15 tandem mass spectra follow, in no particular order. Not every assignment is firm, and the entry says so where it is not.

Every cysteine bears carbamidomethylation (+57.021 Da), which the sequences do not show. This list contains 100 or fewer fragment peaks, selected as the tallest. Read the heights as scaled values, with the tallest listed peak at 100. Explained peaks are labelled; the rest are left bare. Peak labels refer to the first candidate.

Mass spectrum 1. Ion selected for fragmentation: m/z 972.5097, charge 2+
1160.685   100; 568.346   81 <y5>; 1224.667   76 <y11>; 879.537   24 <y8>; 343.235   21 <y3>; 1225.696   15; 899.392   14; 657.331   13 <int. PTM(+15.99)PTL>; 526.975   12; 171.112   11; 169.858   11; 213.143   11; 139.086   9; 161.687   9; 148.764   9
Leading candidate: VFGSESLPTM(+15.99)PTLPQPVK, probability 0.60
Measured neutral mass: 1943.005 Da

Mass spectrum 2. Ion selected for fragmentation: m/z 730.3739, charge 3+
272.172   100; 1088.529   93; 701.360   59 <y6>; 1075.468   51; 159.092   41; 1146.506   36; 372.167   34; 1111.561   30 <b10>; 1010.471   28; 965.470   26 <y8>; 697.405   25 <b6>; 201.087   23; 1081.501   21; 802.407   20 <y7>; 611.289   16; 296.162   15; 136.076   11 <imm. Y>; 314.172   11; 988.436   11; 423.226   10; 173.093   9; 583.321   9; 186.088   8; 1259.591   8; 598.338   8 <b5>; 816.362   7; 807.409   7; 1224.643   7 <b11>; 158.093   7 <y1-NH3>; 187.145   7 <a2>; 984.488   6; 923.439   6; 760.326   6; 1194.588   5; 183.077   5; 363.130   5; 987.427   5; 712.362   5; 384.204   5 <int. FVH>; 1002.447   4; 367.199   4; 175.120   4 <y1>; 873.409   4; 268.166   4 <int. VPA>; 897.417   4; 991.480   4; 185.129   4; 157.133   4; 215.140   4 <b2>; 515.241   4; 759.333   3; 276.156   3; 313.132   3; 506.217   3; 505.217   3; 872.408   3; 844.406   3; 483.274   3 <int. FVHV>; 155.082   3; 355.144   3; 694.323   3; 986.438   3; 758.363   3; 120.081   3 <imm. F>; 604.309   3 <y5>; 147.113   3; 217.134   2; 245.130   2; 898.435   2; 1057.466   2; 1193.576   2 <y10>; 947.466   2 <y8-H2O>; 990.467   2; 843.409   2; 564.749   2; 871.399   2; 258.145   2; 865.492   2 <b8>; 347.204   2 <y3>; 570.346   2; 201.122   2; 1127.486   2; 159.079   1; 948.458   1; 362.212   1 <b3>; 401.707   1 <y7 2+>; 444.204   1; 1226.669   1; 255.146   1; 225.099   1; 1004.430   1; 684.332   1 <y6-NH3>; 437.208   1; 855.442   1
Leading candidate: TLFVHVPAMDIYTPQETAR, probability 0.99
Share of listed intensity explained: 26%; Backbone bonds with an ion: 13 of 18; Source protein: Pyroglutamyl-peptidase 1-like (LOC113502016, A0A7E5WGB7); Location: 174-192; Organism: Trichoplusia ni; Measured neutral mass: 2188.100 Da

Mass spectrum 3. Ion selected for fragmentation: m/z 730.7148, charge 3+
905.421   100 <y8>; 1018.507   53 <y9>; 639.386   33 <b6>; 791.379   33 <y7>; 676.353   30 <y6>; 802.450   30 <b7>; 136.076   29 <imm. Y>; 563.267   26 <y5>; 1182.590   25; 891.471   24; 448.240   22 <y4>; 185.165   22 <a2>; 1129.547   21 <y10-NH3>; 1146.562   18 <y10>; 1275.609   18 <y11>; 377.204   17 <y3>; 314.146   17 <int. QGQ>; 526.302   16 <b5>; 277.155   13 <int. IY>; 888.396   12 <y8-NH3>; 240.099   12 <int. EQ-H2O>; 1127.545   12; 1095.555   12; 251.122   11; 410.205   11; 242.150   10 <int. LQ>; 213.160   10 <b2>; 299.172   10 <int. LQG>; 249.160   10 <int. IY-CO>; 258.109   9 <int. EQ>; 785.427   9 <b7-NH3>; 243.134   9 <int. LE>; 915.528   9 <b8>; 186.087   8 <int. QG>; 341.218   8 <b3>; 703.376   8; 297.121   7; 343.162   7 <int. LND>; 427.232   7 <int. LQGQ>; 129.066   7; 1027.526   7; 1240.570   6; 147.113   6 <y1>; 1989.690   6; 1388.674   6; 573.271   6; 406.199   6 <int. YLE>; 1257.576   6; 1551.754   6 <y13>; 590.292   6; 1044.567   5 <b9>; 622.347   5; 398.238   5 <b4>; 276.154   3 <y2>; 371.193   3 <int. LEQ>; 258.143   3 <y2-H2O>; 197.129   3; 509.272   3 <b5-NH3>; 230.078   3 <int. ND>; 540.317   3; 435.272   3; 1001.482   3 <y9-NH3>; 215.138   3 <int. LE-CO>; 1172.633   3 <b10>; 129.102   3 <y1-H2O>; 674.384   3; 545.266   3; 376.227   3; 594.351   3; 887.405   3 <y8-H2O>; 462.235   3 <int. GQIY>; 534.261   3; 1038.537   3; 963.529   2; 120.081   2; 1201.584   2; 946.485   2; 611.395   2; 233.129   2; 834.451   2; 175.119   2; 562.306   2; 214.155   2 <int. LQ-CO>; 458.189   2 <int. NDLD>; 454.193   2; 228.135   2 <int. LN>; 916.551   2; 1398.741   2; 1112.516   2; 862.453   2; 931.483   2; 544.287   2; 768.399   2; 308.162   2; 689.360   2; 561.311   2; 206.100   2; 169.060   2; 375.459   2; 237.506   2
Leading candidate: VLQGQIYLEQLNDLDATEK, probability 0.99
Share of listed intensity explained: 74%; Backbone bonds with an ion: 17 of 18; Source protein: 26S proteasome non-ATPase regulatory subunit 13 (LOC118280467, A0A2H1VPB4); Location: 124-142; Organism: Spodoptera frugiperda; Measured neutral mass: 2189.123 Da

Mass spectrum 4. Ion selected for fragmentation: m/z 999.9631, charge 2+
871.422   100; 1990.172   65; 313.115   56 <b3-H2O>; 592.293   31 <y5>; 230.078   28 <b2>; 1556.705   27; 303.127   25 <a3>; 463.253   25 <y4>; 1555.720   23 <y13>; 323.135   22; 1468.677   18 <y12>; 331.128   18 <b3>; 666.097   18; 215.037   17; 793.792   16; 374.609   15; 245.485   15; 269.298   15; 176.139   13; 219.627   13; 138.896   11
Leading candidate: DNTLSEYNEDILESTQK, probability 0.90
Share of listed intensity explained: 39%; Backbone bonds with an ion: 6 of 16; Source protein: Uncharacterized protein LOC113504477 (LOC113504477, A0A7E5WPE3); Location: 476-492; Organism: Trichoplusia ni; Measured neutral mass: 1997.912 Da

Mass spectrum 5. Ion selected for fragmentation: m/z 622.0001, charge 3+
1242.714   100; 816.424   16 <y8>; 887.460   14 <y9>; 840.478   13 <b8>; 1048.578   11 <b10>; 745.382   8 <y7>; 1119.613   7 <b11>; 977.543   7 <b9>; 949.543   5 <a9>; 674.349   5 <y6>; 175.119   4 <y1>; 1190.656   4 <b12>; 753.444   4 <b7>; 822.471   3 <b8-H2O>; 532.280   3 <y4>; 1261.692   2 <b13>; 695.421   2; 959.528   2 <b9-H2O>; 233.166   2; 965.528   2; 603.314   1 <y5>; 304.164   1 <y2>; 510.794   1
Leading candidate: ARLPLAMSHAAAAAVEER, probability 0.99
Share of listed intensity explained: 51%; Backbone bonds with an ion: 10 of 17; Source protein: Kelch-like protein diablo (LOC113493712, A0A7E5VGR5); Location: 462-479; Organism: Trichoplusia ni; Measured neutral mass: 1862.978 Da

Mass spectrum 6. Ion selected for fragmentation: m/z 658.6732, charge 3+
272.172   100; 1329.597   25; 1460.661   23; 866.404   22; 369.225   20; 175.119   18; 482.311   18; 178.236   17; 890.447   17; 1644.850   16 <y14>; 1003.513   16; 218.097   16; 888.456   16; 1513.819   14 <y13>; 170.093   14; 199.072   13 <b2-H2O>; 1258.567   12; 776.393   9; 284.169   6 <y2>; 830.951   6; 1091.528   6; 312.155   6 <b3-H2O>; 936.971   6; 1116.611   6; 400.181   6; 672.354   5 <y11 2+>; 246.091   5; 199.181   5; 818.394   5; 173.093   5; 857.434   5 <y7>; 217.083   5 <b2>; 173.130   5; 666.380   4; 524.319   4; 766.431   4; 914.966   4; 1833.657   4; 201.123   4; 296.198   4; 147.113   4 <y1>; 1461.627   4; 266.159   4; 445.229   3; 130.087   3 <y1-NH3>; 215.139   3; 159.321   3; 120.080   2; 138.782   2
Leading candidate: ESLMGLHHVIAM(+15.99)QNIHK, probability 0.90
Share of listed intensity explained: 15%; Backbone bonds with an ion: 7 of 16; Measured neutral mass: 1972.998 Da

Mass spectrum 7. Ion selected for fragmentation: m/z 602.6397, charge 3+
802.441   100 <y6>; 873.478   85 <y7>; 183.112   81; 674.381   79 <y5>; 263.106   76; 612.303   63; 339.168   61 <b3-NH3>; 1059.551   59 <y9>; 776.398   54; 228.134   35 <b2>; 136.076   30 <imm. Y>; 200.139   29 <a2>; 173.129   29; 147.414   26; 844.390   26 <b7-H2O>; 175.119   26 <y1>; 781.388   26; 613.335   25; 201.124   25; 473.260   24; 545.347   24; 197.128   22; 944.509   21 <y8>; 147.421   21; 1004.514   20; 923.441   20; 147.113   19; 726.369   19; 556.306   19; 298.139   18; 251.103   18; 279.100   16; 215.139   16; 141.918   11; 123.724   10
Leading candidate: QVQLDYDAAQEEIKR, probability 0.99
Share of listed intensity explained: 45%; Backbone bonds with an ion: 7 of 14; Source protein: Mitotic spindle assembly checkpoint protein MAD1 (LOC113504159, A0A7E5WPQ0); Location: 570-584; Organism: Trichoplusia ni; Measured neutral mass: 1804.897 Da

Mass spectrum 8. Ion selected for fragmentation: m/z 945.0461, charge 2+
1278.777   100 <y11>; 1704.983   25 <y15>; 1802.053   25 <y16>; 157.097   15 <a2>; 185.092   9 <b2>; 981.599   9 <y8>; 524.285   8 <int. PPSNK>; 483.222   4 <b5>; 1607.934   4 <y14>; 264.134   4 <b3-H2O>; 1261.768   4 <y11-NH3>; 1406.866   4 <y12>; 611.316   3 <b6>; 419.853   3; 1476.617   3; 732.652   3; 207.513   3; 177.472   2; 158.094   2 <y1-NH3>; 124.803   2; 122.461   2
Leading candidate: SPPSNKPLSPLLEQILR, probability 0.90
Share of listed intensity explained: 93%; Backbone bonds with an ion: 6 of 16; Source protein: GAS2-like protein pickled eggs (LOC113494588, A0A7E5VKK4); Location: 664-680; Organism: Trichoplusia ni; Measured neutral mass: 1888.078 Da

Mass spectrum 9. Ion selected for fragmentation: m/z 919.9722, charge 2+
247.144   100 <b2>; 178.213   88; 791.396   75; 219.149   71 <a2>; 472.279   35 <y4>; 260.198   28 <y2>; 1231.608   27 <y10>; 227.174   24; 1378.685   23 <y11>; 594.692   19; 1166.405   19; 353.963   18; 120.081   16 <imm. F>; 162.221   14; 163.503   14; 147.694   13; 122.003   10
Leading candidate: VFLTFNVECEKPDIK, probability 0.90
Share of listed intensity explained: 50%; Backbone bonds with an ion: 5 of 14; Source protein: Uncharacterized protein CG16817-like (LOC113492686, A0A7E5VCR1); Location: 21-35; Organism: Trichoplusia ni; Measured neutral mass: 1837.930 Da

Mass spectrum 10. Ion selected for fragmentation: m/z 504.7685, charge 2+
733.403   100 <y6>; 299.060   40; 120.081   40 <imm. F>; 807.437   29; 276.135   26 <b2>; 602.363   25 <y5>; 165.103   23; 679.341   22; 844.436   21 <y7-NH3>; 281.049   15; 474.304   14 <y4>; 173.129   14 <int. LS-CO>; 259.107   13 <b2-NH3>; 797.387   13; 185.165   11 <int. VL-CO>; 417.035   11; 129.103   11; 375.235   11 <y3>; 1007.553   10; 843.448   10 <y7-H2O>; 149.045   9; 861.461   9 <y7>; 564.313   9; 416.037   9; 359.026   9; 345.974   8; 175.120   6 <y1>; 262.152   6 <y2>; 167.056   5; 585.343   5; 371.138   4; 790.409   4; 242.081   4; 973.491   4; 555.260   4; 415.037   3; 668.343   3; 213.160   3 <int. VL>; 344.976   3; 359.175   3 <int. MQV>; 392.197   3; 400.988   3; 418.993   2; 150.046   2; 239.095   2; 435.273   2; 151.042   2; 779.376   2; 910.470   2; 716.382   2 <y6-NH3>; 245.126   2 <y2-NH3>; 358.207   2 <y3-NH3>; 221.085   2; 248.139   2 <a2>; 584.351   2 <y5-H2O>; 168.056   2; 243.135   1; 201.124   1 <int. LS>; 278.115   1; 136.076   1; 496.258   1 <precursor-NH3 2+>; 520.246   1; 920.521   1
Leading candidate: FQMQVLSR, probability 0.99
Share of listed intensity explained: 53%; Backbone bonds with an ion: 7 of 7; Source protein: Protein phosphatase methylesterase 1 (LOC113499450, A0A7E5W670); Location: 362-369; Organism: Trichoplusia ni; Measured neutral mass: 1007.522 Da

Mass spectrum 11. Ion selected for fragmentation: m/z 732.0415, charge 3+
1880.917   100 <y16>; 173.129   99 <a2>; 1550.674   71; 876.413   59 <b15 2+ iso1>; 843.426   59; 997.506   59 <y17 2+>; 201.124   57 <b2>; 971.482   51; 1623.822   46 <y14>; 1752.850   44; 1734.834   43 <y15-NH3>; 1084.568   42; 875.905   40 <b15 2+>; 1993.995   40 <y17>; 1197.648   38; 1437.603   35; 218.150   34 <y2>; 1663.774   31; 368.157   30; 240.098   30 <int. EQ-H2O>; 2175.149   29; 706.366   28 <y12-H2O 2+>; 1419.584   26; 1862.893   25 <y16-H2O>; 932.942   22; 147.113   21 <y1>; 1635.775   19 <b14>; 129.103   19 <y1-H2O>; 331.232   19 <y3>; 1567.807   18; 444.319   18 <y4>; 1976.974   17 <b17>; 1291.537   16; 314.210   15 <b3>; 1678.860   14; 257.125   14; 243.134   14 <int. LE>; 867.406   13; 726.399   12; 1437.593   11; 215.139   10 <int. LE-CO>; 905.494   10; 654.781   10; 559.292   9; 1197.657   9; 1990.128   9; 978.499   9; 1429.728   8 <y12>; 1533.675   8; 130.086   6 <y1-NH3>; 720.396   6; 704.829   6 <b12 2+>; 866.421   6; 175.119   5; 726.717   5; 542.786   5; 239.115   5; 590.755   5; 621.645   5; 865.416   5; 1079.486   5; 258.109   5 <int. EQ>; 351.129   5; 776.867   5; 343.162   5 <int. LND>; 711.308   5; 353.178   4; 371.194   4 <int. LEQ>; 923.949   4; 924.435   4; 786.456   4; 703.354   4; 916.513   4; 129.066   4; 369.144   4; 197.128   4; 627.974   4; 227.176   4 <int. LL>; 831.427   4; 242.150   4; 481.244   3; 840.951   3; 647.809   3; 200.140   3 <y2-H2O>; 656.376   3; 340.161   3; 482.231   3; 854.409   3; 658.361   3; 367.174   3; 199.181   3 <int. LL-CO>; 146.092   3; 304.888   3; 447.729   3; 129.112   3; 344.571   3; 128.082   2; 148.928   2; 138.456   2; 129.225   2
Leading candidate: SLLEQGHDRQDELNDLLAK, probability 0.99
Share of listed intensity explained: 51%; Backbone bonds with an ion: 10 of 18; Source protein: Laminin subunit gamma-1 (LOC113499965, A0A7E5W6Z5); Location: 1341-1359; Organism: Trichoplusia ni; Measured neutral mass: 2193.103 Da

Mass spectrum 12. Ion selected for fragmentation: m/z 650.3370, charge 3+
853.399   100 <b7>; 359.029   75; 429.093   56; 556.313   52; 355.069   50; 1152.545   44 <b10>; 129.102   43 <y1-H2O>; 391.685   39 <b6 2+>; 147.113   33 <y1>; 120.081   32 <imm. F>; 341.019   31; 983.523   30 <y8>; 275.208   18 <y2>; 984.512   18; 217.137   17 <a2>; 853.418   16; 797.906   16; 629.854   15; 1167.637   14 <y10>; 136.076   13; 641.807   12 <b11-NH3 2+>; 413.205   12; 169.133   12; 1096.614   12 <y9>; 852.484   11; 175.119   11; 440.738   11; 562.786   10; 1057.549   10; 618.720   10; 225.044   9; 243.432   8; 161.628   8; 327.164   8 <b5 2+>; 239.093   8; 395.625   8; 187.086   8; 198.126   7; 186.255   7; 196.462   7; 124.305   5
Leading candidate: LMDRHEALGEFIFDKK, probability 0.90
Share of listed intensity explained: 44%; Backbone bonds with an ion: 7 of 15; Source protein: Ferritin heavy chain (Fer1HCH, A0A7E5WTY7); Location: 190-205; Organism: Trichoplusia ni; Measured neutral mass: 1947.989 Da

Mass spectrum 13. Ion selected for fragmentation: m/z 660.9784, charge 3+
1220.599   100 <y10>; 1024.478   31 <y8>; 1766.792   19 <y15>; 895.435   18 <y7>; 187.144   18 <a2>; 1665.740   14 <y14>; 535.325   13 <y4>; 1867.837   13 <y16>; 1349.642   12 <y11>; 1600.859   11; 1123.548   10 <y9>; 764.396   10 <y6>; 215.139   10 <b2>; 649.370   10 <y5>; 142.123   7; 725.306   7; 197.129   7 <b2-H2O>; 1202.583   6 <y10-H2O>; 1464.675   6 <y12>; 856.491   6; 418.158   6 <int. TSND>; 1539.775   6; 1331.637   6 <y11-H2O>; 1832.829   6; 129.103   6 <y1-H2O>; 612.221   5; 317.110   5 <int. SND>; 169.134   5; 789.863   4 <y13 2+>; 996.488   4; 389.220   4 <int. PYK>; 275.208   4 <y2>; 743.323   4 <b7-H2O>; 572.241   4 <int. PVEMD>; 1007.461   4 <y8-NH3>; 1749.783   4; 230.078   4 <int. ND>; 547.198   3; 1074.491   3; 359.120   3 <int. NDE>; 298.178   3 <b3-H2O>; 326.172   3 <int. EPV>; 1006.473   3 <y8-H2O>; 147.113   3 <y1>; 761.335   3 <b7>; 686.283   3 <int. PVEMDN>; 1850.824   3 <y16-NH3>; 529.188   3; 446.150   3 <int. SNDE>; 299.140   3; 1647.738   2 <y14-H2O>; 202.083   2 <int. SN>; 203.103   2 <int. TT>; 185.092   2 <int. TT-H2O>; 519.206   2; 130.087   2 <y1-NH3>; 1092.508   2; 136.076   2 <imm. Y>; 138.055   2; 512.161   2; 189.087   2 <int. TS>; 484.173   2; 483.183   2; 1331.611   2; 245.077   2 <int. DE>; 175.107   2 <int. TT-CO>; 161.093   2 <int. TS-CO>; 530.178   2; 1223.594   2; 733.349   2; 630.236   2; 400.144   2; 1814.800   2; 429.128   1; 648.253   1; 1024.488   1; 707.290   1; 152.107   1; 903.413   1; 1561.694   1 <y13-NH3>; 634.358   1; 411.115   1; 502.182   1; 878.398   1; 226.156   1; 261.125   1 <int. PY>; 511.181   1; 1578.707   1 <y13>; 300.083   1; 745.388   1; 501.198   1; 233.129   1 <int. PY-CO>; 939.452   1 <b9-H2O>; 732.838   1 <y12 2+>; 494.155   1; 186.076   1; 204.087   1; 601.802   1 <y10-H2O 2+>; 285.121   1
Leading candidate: ITTSNDEPVEMDNPYKK, probability 0.99
Share of listed intensity explained: 77%; Backbone bonds with an ion: 15 of 16; Source protein: 28S ribosomal protein S18c, mitochondrial (LOC113494957, A0A7E5VLY6); Location: 31-47; Organism: Trichoplusia ni; Measured neutral mass: 1979.913 Da

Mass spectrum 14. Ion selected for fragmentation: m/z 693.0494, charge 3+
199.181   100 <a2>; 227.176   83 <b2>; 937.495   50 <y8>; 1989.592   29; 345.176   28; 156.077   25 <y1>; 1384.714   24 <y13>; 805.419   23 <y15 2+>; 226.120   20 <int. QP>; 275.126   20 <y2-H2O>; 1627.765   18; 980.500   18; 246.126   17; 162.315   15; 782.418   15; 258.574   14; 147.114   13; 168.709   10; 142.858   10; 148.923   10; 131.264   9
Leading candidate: IILQPQPAAAHPAVYTIHH, probability 0.90
Share of listed intensity explained: 63%; Backbone bonds with an ion: 5 of 18; Source protein: Zinc finger protein 343-like isoform X1 (LOC113503038, A0A7E5WKH8); Location: 826-844; Organism: Trichoplusia ni; Measured neutral mass: 2076.126 Da

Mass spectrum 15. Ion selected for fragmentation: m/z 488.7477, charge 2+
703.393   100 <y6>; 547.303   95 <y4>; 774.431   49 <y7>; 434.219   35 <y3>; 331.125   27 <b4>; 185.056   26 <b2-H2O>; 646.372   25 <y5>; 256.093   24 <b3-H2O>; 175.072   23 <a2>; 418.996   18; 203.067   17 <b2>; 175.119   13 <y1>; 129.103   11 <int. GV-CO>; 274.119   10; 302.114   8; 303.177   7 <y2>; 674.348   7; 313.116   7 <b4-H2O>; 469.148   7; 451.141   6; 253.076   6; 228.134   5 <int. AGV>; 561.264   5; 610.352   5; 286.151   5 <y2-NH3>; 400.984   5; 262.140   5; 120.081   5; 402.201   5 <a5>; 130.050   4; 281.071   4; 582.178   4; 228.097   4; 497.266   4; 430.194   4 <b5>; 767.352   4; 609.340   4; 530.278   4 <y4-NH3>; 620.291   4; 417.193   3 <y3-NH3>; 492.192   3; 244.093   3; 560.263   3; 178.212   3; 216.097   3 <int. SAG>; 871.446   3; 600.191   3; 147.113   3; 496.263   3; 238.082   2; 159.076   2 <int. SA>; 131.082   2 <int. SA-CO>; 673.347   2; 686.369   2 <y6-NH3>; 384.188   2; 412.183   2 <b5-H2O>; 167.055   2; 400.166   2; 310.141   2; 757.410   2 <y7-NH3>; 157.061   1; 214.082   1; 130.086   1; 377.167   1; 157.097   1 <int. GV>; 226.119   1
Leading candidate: DSAGVLMQR, probability 0.99
Share of listed intensity explained: 76%; Backbone bonds with an ion: 7 of 8; Measured neutral mass: 975.481 Da

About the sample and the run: The study covers Spodoptera frugiperda and Trichoplusia ni. The digesting enzyme was trypsin. Fragment m/z values are singly charged equivalents where a charge could be assigned, and as recorded otherwise.